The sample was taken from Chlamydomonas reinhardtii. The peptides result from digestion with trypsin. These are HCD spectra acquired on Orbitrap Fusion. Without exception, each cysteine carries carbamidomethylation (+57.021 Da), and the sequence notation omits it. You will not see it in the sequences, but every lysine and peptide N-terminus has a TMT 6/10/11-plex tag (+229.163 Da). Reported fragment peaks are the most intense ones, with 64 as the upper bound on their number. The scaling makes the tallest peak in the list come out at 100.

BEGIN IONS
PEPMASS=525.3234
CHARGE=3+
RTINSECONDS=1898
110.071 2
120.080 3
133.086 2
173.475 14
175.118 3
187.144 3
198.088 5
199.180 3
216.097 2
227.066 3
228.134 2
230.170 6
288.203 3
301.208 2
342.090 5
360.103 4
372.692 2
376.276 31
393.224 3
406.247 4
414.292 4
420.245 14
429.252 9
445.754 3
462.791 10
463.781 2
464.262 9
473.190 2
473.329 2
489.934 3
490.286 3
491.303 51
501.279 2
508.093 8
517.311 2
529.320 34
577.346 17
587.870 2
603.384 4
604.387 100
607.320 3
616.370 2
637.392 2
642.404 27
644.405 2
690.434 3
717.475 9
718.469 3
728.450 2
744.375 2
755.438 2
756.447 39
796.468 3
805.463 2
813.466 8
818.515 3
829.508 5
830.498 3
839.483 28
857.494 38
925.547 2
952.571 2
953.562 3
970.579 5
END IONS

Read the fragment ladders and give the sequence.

Precursor: m/z 525.3234; charge: 3+; neutral mass: 1572.948 Da.

The y ladder begins at 19.018 (water plus a proton) and is read from the C-terminus:
y1 376.276: +357.258 = K(+229.16)
y2 491.303: +115.027 = D
y3 604.387: +113.084 = L/I
y4 717.475: +113.088 = L/I
y5 818.515: +101.040 = T
From the last y ion to the intact peptide (MH+): 755.44 = a gap of unknown composition

Reading the b ions from the N-terminus, with a proton (1.007) as the start:
b1 301.208: +300.201 = A with the terminal +229.16
b2 414.292: +113.084 = L/I
b3 529.320: +115.028 = D
b4 642.404: +113.084 = L/I
b5 756.447: +114.043 = N
b6 857.494: +101.047 = T
b7 970.579: +113.085 = L/I
From the end of the b ladder to the whole peptide (MH+, less water): 585.37 = a gap of unknown composition

We match the spectrum to ALDLNTIIDK, calculated mass 1572.949 Da. The steps do not tell L from I, so the letters chosen there are not shown by the ladders.

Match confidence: near certain, 99%
Matched peaks:
m/z 198.088: internal NT-H2O
m/z 216.097: internal NT
m/z 228.134: internal LN
m/z 230.170: tag ion
m/z 301.208: b1
m/z 376.276: y1
m/z 414.292: b2
m/z 491.303: y2
m/z 529.320: b3
m/z 604.387: y3
m/z 642.404: b4
m/z 717.475: y4
m/z 728.450: a5
m/z 756.447: b5
m/z 818.515: y5
m/z 839.483: b6-H2O
m/z 857.494: b6
m/z 952.571: b7-H2O
m/z 970.579: b7